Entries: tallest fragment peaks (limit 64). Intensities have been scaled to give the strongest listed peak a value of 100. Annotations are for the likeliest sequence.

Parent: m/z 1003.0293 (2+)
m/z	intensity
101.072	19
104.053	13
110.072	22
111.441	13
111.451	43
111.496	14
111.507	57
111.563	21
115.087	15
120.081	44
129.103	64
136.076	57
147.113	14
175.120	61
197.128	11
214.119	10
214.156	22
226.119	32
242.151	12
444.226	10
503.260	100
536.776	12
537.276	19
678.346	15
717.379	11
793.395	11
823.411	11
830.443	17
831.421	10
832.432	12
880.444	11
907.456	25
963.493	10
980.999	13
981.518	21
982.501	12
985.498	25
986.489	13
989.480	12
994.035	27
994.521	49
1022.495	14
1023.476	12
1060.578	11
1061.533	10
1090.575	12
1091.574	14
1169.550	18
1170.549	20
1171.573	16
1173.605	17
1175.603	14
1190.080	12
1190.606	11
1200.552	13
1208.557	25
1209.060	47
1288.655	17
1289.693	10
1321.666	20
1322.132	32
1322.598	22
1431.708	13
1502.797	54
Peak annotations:
175.120,y(1) +R
503.260,y(4) +AQE
830.443,y(7) +LVD
1173.605,y(10) +ITE
1288.655,y(11) +D
832.432,b(8)
1175.603,b(11) +ITE
1502.797,b(14) +LVD
823.411,y(14)-NH3++
907.456,b(17)-NH3++
129.103,a(2)
994.035,prec-H2O++
994.521,prec-NH3++
101.072,imm Q
120.081,imm F
Hits: {"GVVSAFRDITELVDAQER": 0.90}
Modifications: none
Bonds covered: 5 of 17
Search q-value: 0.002
Protein match: HD domain/sensory box protein (DVU_1020, Q72DA9)
Order not shown by the fragments: G1-R7, I9-E11, L12-D14, A15-E17

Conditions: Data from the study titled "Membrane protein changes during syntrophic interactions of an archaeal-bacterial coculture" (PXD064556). Species listed for the study: Nitratidesulfovibrio vulgaris str. Hildenborough and Methanococcus maripaludis S2. Digestion protease: trypsin. Setup: Orbitrap Exploris 480, HCD.